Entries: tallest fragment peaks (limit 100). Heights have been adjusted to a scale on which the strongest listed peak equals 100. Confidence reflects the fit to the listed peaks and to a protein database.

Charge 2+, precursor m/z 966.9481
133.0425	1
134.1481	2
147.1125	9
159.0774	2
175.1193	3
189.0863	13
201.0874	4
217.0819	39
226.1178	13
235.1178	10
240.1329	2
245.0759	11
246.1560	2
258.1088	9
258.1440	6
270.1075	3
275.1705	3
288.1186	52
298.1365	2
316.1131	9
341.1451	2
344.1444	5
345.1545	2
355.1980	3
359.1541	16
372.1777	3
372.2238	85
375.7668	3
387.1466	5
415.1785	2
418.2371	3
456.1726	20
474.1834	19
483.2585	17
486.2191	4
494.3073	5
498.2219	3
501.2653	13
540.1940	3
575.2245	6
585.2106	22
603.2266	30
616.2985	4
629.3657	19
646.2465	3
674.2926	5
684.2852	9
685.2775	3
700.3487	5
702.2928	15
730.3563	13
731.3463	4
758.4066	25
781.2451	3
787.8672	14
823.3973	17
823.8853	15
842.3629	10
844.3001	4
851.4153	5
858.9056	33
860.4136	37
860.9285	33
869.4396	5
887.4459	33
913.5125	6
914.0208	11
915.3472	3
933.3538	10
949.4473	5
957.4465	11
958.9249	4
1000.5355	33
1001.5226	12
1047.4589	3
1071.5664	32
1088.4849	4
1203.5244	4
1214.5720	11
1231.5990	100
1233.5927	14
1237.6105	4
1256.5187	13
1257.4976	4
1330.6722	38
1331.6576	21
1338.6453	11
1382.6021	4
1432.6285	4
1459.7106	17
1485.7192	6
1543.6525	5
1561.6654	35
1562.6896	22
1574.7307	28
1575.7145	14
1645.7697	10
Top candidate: SEAADEVC[Carbamidomethyl]ALEEKEPQK
Chance of being right: 0.99
Mods: carbamidomethylation on C8 | Molecular formula: C79H129N21O33S | Error: +1.8 ppm | Protein match: Ran-binding protein 3 (RANBP3, Q9H6Z4) | Taxon: Homo sapiens | Measured neutral mass: 1931.882 Da | Residues the ladder does not order: S1-E2
Peak labels: y1 147.1125; y2 275.1705; y3 372.2238; y4 501.2653; y5 629.3657; y6 758.4066; y7 887.4459; y8 1000.5355; y9 1071.5664; y10 1231.5990; y10++ 616.2985; y11 1330.6722; y12 1459.7106; y12++ 730.3563; y13 1574.7307; y13++ 787.8672; y14 1645.7697; y14++ 823.3973; y15++ 858.9056; b2 217.0819; b3 288.1186; b4 359.1541; b5 474.1834; b6 603.2266; b7 702.2928; b9 933.3538; b13 1432.6285; b14 1561.6654; y2-NH3 258.1440; y3-NH3 355.1980; y4-H2O 483.2585; y7-H2O 869.4396; y10-NH3 1214.5720; b3-H2O 270.1075; b4-H2O 341.1451; b5-H2O 456.1726; b6-H2O 585.2106; b7-H2O 684.2852; b9-H2O 915.3472; b14-H2O 1543.6525; a2 189.0863; int. EA 201.0874; int. PQ 226.1178; int. DE 245.0759; int. AAD 258.1088; int. ADE 316.1131; int. DEV 344.1444; int. LEE 372.1777; int. ADEV 415.1785; C(cam) immonium 133.0425

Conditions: The sample derives from Homo sapiens. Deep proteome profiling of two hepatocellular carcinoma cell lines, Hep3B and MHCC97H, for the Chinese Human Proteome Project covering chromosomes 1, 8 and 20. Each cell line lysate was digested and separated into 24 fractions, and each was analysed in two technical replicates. Conditions of this sample: run type: fraction series; strain: Hep3B; material: cells; health: hepatocellular carcinoma; method: Q Exactive, data-dependent LC-MS/MS; fraction: fraction 13. Fragmentation was carried out by HCD.